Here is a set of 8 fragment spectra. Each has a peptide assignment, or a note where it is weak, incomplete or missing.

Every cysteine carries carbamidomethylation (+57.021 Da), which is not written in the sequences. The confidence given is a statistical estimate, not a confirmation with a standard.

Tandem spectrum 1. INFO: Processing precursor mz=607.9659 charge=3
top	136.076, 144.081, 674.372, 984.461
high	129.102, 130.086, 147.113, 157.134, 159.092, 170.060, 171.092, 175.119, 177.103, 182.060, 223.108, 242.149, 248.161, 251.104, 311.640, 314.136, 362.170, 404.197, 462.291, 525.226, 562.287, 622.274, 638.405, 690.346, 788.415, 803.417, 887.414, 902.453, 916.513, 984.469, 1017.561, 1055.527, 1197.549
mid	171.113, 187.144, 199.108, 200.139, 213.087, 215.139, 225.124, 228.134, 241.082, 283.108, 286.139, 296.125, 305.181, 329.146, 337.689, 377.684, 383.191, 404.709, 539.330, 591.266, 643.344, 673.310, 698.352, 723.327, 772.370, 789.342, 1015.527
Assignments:
147.113 y1
248.161 y2
462.291 y4
674.372 y6
337.689 y6++
788.415 y7
902.453 y8
329.146 b3
129.102 y1-H2O
130.086 y1-NH3
241.082 b2-NH3
525.226 b5-H2O
789.342 b7-H2O
286.139 AVD internal
296.125 PDT-H2O internal
314.136 PDT internal
136.076 immonium Y
Likeliest peptide: QEAVDYTLNNPDTLTK [99%]

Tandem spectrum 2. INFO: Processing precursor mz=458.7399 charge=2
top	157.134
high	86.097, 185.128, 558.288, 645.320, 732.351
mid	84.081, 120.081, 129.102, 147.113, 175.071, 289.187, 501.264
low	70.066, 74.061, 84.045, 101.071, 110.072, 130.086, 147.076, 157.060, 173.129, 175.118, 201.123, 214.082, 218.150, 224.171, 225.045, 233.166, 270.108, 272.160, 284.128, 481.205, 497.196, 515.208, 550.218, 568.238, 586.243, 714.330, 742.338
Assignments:
147.113 y1
218.150 y2
289.187 y3
501.264 y5
558.288 y6
645.320 y7
732.351 y8
185.128 b2
272.160 b3
129.102 y1-H2O
130.086 y1-NH3
201.123 y2-NH3
157.134 a2
147.076 SS-CO internal
157.060 SS-H2O internal
175.071 SS internal
270.108 GPD internal
70.066 immonium P
84.081 immonium K-NH3
86.097 immonium L/I
Likeliest peptide: ALSSGPDAAK [99%]

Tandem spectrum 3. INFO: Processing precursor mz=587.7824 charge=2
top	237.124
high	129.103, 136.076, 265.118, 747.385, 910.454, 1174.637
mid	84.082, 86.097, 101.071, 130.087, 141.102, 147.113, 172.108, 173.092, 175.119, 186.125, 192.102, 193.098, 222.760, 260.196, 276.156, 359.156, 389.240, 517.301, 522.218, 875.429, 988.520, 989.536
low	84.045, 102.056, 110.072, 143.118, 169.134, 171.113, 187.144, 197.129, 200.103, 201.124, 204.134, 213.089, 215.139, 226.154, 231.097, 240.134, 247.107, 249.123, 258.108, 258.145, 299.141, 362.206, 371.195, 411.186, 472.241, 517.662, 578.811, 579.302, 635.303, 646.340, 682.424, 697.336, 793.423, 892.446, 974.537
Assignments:
147.113 y1
276.156 y2
389.240 y3
517.301 y4
646.340 y5
747.385 y6
910.454 y7
265.118 b2
129.103 y1-H2O
130.087 y1-NH3
258.145 y2-H2O
892.446 y7-H2O
247.107 b2-H2O
237.124 a2
213.089 TE-H2O internal
231.097 TE internal
258.108 EQ internal
359.156 TEQ internal
371.195 EQI internal
472.241 TEQI internal
522.218 YTEQ internal
84.045 immonium E-H2O
84.082 immonium K-NH3
86.097 immonium L/I
101.071 immonium Q
102.056 immonium E
136.076 immonium Y
Likeliest peptide: TYYTEQIEK [99%]

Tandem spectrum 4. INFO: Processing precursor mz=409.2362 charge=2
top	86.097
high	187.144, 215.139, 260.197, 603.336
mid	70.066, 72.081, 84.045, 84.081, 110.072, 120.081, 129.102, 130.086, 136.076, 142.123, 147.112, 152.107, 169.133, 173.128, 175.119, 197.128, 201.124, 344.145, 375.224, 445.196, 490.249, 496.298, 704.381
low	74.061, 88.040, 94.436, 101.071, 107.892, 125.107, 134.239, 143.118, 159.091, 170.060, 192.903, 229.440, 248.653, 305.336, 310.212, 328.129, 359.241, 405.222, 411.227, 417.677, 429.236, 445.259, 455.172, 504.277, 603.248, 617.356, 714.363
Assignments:
147.112 y1
260.197 y2
375.224 y3
490.249 y4
603.336 y5
704.381 y6
215.139 b2
129.102 y1-H2O
130.086 y1-NH3
197.128 b2-H2O
310.212 b3-H2O
187.144 a2
344.145 IDD internal
74.061 immonium T
84.081 immonium K-NH3
86.097 immonium L/I
88.040 immonium D
Likeliest peptide: LTIDDIK [50%]; else LTIDDLK [50%]

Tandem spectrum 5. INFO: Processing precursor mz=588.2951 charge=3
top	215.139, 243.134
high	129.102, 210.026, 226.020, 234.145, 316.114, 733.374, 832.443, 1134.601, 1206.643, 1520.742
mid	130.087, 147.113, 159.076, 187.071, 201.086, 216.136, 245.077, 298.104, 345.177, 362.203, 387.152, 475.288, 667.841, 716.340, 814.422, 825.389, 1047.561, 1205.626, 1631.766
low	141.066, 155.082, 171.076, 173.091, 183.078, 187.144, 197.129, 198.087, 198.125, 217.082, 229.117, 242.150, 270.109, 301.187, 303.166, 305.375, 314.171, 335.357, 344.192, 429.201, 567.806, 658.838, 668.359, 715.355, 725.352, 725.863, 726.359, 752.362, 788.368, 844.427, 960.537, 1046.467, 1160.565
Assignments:
147.113 y1
234.145 y2
362.203 y3
475.288 y4
733.374 y6
832.443 y7
960.537 y8
1047.561 y9
1134.601 y10
567.806 y10++
1205.626 y11
667.841 y12++
725.352 y13++
1520.742 y14
825.389 y15++
243.134 b2
314.171 b3
429.201 b4
129.102 y1-H2O
130.087 y1-NH3
216.136 y2-H2O
344.192 y3-H2O
345.177 y3-NH3
173.091 y3-NH3++
715.355 y6-H2O
716.340 y6-NH3
814.422 y7-H2O
658.838 y12-H2O++
752.362 y14-NH3++
1631.766 y15-H2O
215.139 a2
141.066 AS-H2O internal
159.076 AS internal
183.078 EA-H2O internal
187.071 AD internal
201.086 EA internal
217.082 DE-CO internal
229.117 VE internal
242.150 LQ internal
245.077 DE internal
298.104 EAD-H2O internal
303.166 SSK internal
316.114 EAD internal
387.152 ADEA internal
Likeliest peptide: LEADEASSKVEELQSK [99%]

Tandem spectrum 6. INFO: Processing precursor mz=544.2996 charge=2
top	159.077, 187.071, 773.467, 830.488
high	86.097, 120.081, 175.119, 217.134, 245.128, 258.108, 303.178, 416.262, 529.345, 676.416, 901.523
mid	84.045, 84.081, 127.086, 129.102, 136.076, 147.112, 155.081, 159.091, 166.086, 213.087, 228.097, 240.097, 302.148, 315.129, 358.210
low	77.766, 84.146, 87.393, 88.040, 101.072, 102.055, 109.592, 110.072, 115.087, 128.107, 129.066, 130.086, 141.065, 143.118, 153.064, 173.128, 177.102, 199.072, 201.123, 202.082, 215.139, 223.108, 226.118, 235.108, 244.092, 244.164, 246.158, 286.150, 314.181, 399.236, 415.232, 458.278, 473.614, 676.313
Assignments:
175.119 y1
246.158 y2
303.178 y3
416.262 y4
529.345 y5
676.416 y6
773.467 y7
830.488 y8
901.523 y9
187.071 b2
258.108 b3
315.129 b4
286.150 y3-NH3
399.236 y4-NH3
240.097 b3-H2O
88.040 a1
159.077 a2
101.072 AG-CO internal
127.086 GP-CO internal
129.066 AG internal
155.081 GP internal
217.134 PF-CO internal
226.118 AGP internal
245.128 PF internal
302.148 GPF internal
358.210 PFL internal
415.232 GPFL internal
86.097 immonium L/I
120.081 immonium F
Likeliest peptide: DAAGPFLLGAR [99%]

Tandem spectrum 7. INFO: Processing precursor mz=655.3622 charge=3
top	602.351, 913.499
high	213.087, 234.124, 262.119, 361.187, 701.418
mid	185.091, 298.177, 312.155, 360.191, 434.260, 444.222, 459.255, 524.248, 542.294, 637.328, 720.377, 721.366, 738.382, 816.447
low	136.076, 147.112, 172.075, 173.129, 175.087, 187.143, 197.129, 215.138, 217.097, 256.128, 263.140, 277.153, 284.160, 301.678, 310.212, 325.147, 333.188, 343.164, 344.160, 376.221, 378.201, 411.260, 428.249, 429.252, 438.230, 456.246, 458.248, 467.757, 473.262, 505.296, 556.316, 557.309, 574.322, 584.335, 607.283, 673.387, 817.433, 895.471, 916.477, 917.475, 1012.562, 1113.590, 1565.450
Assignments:
147.112 y1
434.260 y4
505.296 y5
602.351 y6
301.678 y6++
701.418 y7
816.447 y8
913.499 y9
1012.562 y10
557.309 y11++
262.119 b2
361.187 b3
524.248 b4
637.328 b5
738.382 b6
584.335 y6-H2O
344.160 b3-NH3
720.377 b6-H2O
234.124 a2
333.188 a3
185.091 PD-CO internal
187.143 LT-CO internal
197.129 VP internal
213.087 PD internal
215.138 LT internal
256.128 PAS internal
263.140 VY internal
277.153 YL internal
298.177 TVP internal
312.155 VPD internal
360.191 YLT-H2O internal
376.221 VYL internal
378.201 YLT internal
411.260 ITVP internal
456.246 PASSL internal
136.076 immonium Y
Likeliest peptide: NFVYLTITVPDVPASSLK [99%]

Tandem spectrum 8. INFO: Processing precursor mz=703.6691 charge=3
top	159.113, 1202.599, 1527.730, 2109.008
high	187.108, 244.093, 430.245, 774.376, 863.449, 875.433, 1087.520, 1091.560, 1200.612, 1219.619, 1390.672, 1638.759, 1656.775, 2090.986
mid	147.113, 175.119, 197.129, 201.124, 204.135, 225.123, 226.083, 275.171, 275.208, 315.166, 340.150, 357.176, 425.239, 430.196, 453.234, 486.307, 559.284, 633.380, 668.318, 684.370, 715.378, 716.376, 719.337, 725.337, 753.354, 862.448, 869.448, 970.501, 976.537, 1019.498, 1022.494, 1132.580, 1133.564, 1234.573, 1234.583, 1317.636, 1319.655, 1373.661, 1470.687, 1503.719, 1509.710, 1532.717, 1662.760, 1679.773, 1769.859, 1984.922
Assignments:
175.119 y1
430.245 y4
559.284 y5
774.376 y7
1022.494 y9
1234.573 y11
1390.672 y12
1527.730 y13
1656.775 y14
1769.859 y15
225.123 b2
340.150 b3
453.234 b4
719.337 b6
875.433 b7
1087.520 b9
1234.583 b10
668.318 b11++
725.337 b12++
1679.773 b14
1509.710 y13-H2O
1638.759 y14-H2O
1317.636 b11-H2O
1532.717 b13-H2O
197.129 a2
425.239 a4
2109.008 parent
Likeliest peptide: (pyro)-QLDLEHRPDFTNTEPASR [99%]

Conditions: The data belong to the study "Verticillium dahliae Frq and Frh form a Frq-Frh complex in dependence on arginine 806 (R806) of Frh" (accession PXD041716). Sampled organism(s): Verticillium dahliae JR2. The study tests whether the clock proteins Frq and Frh of the plant pathogenic fungus Verticillium dahliae form a complex, and whether this depends on arginine 806 of Frh. GFP pull-downs from strains expressing Frh-GFP or Frh(R806H)-GFP were compared with a wild-type control carrying free GFP, in three biological replicates. Protease for the digest: trypsin. The peptides were measured on Q Exactive HF. Fragment m/z values are singly charged equivalents where a charge could be assigned, and as recorded otherwise.